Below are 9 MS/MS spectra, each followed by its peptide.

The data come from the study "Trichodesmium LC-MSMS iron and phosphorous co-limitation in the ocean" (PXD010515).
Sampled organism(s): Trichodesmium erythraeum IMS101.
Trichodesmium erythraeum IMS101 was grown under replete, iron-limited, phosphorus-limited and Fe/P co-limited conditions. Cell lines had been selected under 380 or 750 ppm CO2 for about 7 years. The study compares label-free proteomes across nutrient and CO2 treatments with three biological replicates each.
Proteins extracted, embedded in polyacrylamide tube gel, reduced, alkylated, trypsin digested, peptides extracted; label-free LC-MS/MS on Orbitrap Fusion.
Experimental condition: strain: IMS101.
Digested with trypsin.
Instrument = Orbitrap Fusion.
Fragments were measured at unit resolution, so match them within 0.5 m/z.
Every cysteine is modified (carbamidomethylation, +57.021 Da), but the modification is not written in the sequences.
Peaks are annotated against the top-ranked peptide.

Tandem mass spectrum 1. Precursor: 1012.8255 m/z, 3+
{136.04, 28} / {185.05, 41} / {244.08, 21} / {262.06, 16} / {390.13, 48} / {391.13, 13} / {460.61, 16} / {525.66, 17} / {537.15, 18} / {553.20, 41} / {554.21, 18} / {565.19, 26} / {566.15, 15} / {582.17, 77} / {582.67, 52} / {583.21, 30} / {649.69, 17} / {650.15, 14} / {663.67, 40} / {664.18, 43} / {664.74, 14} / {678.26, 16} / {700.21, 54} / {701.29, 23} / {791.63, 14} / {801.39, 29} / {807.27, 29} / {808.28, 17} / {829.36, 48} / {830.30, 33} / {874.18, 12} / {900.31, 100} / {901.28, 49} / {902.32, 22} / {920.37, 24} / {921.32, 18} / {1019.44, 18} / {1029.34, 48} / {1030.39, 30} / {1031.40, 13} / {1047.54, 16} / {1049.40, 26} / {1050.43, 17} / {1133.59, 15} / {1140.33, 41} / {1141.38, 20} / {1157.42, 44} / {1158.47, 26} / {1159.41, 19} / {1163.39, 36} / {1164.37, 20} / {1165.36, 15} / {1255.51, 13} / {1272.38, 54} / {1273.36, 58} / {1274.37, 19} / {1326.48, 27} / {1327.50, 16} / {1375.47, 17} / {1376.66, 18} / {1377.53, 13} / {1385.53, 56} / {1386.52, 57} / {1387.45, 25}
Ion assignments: y2 262.06; y4 390.13; y5 553.20; y6 700.21; y7 829.36; y8 900.31; y9 1029.34; y10 1157.42; y11 1272.38; y12 1385.53; b9 1019.44; b12 1375.47; y2-H2O 244.08; a2 185.05; immonium Y 136.04; y4 M+1 391.13; y5 M+1 554.21; y6 M+1 701.29; y7 M+1 830.30; y8 M+1 901.28; y9 M+1 1030.39; y10 M+1 1158.47; b12 M+1 1376.66; y12 M+1 1386.52
Top candidate: LVPSENHIEIENYIIDQEAEFYGASR (strong, 90%)
Formula: C135H202N34O46
Mass error: +1.1 ppm
From protein: Chromophore lyase CpcT/CpeT 2 (cpcT2, Q10UX2)
Location: 72-97

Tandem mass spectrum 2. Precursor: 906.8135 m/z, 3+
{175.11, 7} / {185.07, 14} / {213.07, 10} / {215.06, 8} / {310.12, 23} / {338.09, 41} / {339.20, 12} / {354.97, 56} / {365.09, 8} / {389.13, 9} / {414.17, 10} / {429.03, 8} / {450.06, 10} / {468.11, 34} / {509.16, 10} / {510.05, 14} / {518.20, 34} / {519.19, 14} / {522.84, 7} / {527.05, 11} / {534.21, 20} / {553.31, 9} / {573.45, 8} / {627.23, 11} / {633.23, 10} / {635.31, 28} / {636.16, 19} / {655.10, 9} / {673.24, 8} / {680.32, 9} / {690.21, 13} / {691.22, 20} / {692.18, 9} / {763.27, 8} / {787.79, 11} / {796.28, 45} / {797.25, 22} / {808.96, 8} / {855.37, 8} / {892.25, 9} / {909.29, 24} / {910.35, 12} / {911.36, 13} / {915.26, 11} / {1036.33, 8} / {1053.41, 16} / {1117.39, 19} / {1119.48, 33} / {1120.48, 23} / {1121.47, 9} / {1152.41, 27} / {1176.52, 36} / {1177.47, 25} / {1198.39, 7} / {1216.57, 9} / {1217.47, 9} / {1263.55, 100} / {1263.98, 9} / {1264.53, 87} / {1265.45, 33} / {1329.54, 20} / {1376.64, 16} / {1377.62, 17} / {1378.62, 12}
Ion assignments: y1 175.11; y3 389.13; y4 518.20; y5 633.23; y6 796.28; y7 909.29; y9 1119.48; y10 1176.52; y11 1263.55; y12 1376.64; b3 338.09; b22++ 1216.57; b5-H2O 534.21; b6-H2O 635.31; a3 310.12; y4 M+1 519.19; y6 M+1 797.25; y7 M+1 910.35; y9 M+1 1120.48; y10 M+1 1177.47; y12 M+1 1377.62
Top candidate: (-17.03)-QLILTTPDLSNYISGPILYDETIR (strong, 90%)
Formula: C124H196N28O40
Mass error: +0.8 ppm
From protein: Probable fructose-bisphosphate aldolase class 1 (Tery_1687, Q114W6)
Location: 53-76

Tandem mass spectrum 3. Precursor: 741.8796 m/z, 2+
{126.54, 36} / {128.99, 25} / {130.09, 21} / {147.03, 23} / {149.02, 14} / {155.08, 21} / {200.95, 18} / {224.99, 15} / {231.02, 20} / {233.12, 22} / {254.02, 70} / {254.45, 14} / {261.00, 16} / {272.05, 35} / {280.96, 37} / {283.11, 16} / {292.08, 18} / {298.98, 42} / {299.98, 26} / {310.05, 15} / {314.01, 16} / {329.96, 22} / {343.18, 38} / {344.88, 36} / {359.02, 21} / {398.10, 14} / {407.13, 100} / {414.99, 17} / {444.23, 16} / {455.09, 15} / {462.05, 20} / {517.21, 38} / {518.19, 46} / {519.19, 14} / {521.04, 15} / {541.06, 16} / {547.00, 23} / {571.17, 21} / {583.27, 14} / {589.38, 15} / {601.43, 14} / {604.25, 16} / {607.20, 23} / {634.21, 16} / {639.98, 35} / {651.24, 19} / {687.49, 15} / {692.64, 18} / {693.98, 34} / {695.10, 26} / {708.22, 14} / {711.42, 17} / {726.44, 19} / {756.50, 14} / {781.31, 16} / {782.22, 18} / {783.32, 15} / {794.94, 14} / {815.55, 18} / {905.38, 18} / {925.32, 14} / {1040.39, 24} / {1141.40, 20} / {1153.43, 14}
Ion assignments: y1 147.03; y4 583.27; y5 639.98; y6 711.42; y10 1153.43; b2 231.02; b3 329.96; y1-H2O 128.99
Top candidate: VMVAQNEAGHLWK (strong, 90%)
Formula: C66H103N19O18S
Mass error: -0.2 ppm
From protein: YbjN domain-containing protein (Tery_3832, Q10XZ9)
Location: 50-62

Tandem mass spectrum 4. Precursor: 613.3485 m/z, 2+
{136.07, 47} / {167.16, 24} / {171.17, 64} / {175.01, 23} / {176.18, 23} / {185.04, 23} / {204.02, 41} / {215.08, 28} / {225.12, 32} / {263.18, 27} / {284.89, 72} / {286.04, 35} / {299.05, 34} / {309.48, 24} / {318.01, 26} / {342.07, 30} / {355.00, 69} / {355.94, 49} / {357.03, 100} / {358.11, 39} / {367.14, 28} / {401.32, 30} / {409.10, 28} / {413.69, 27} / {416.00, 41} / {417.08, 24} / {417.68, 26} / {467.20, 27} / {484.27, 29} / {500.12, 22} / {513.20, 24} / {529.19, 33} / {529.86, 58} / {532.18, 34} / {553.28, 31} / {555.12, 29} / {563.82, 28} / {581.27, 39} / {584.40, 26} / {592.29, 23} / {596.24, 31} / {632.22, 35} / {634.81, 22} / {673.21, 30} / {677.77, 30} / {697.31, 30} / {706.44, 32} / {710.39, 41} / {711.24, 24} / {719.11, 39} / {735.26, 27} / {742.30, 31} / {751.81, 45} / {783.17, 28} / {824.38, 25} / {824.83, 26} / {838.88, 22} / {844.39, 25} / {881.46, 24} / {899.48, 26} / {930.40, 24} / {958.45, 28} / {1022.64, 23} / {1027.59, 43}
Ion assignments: y2 204.02; y5 529.19; y7 742.30; y10 1027.59; y11++ 563.82; b5 484.27; b7 697.31; b10 1022.64; a2 171.17
Top candidate: VVDGLGRPIDGK (strong, 90%)
Formula: C53H92N16O17
Mass error: -0.2 ppm
From protein: ATP synthase subunit alpha (atpA, Q112Z6)
Location: 108-119

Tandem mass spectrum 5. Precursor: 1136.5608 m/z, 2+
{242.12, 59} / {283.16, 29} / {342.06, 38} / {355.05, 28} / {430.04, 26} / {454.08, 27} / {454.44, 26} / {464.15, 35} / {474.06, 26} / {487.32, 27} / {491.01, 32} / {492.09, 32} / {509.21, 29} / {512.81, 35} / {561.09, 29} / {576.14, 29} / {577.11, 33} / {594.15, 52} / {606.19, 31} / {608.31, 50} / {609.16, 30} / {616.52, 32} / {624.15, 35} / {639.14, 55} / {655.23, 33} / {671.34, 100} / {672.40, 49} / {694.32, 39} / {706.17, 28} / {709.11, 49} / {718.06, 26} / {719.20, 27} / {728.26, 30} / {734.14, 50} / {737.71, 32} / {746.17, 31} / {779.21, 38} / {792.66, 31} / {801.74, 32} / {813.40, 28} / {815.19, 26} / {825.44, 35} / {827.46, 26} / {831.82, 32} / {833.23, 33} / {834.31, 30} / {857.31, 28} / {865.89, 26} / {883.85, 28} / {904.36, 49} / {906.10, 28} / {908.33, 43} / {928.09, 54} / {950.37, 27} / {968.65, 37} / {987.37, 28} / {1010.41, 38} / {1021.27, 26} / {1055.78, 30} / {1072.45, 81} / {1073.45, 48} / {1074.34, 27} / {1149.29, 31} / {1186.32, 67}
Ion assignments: y4 430.04; y5 487.32; y7 671.34; y12 1072.45; b6 639.14; b5-H2O 474.06; y7 M+1 672.40; y12 M+1 1073.45
Top candidate: DGGFDFLTSFIAGGDTPSGIVAK (strong, 90%)
Formula: C103H154N24O34
Mass error: +0.5 ppm
From protein: Na-Ca exchanger/integrin-beta4 (Tery_3936, Q10XQ7)
Location: 403-425

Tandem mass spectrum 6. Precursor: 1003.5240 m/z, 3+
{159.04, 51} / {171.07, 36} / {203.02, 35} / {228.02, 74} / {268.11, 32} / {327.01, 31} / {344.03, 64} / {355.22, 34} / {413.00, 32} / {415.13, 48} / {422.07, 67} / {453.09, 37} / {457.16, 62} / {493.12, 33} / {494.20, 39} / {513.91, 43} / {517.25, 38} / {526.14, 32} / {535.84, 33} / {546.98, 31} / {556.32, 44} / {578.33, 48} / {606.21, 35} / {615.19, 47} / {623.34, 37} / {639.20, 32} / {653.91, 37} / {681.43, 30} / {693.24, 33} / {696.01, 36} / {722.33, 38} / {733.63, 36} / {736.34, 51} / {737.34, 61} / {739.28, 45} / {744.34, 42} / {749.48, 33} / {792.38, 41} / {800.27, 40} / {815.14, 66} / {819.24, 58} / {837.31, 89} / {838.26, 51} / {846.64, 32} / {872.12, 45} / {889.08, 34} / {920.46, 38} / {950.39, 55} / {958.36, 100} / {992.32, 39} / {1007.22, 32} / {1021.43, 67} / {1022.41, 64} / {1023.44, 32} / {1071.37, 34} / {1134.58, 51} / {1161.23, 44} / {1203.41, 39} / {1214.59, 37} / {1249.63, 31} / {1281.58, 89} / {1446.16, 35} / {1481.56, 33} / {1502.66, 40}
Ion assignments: y4 422.07; y7 736.34; y8 837.31; y9 950.39; y10 1021.43; y11 1134.58; y15 1502.66; b2 159.04; b5 457.16; b9 819.24; y8 M+1 838.26
Top candidate: SAALNAGAYEMVISGAGPTLLALTNSLTSSK (strong, 90%)
Formula: C130H218N34O45S
Mass error: -1.1 ppm
From protein: Homoserine kinase (thrB, Q117D0)
Location: 244-274

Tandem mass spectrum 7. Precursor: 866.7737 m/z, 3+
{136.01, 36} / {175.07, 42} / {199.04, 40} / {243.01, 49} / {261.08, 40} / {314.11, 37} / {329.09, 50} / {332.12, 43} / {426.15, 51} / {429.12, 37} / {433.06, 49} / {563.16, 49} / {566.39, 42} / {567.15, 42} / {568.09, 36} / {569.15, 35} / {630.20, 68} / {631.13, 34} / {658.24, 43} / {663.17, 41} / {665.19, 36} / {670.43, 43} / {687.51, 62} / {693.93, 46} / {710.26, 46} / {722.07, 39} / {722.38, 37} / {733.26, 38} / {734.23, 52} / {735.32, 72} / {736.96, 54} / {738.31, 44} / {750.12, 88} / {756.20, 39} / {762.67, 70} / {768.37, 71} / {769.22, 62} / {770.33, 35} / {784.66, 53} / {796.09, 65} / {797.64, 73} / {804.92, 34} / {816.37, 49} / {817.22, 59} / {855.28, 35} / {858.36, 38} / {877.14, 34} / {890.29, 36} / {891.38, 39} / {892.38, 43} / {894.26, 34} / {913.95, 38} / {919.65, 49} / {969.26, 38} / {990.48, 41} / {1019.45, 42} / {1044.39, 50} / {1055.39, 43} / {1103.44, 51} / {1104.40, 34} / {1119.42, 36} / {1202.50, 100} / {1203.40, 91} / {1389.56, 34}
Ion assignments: y4 433.06; y6 663.17; y7 734.23; y11 1202.50; b7 768.37; b8 855.28; b10 1055.39; b19++ 1019.45; b21++ 1119.42; y11 M+1 1203.40
Top candidate: VPEEVITSEALEVPEELATEASQK (strong, 90%)
Formula: C112H184N26O44
Mass error: +1.3 ppm
From protein: SSU ribosomal protein S1P (Tery_4663, Q10VU3)
Location: 344-367

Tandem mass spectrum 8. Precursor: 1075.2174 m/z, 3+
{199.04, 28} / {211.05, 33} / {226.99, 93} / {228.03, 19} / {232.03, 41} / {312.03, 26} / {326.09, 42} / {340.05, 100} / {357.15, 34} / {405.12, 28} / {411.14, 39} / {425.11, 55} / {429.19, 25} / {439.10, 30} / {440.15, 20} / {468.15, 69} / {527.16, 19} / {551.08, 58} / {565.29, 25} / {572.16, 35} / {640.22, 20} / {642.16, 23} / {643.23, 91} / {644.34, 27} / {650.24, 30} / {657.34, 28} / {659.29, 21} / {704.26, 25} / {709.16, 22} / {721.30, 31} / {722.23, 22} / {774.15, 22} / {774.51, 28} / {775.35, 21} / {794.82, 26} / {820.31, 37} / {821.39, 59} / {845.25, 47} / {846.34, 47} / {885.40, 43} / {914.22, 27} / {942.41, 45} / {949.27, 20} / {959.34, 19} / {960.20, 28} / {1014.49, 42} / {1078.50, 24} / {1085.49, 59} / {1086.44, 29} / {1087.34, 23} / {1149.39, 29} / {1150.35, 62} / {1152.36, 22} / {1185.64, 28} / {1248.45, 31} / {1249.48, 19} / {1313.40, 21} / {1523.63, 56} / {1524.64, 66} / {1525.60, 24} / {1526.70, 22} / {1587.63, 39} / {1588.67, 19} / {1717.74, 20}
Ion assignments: y2 232.03; y5 551.08; y6 650.24; y7 721.30; y8 820.31; y9 949.27; y10 1078.50; y11 1149.39; y12 1248.45; y15 1587.63; y15++ 794.82; b3 326.09; b4 425.11; b5 572.16; b6 643.23; b7 774.15; b8 845.25; b9 959.34; y7-NH3 704.26; b6 M+1 644.34; y15 M+1 1588.67
Top candidate: DPIVFAMANPIPEIQPELVAEEVAVM(+15.99)ATGR (very strong, 99%)
Formula: C143H231N35O45S2
Mass error: -0.0 ppm
From protein: Malate dehydrogenase (Oxaloacetate decarboxylating) (Tery_3983, Q10XL6)
Location: 351-380

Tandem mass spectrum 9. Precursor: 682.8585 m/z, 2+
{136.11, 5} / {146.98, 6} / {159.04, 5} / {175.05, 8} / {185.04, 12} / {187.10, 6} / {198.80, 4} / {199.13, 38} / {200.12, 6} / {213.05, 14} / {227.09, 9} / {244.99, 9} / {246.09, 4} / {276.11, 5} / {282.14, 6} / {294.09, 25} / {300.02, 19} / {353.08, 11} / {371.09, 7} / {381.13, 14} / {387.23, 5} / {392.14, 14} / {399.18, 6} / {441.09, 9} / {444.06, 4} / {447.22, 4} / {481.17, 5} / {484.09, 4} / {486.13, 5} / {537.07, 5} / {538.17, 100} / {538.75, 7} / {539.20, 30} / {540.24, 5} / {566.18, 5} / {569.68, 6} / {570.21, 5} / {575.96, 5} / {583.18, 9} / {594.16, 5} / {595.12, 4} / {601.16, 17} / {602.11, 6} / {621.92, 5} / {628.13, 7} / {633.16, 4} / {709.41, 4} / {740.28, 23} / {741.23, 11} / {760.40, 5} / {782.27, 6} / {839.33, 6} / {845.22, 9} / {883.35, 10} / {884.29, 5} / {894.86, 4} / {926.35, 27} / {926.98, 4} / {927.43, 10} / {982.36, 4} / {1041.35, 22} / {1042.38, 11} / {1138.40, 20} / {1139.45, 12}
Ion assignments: y1 146.98; y2 294.09; y3 441.09; y4 538.17; y6 740.28; y7 839.33; y8 926.35; y9 1041.35; y10 1138.40; y10++ 569.68; b2 227.09; y2-H2O 276.11; a2 199.13; y6 M+1 741.23; y9 M+1 1042.38; y10 M+1 1139.45
Top candidate: IIPDSVSDPFFK (very strong, 99%)
Formula: C65H97N13O19
Mass error: +0.1 ppm
From protein: arsenite-transporting ATPase (Tery_0013, Q11AD6)
Location: 249-260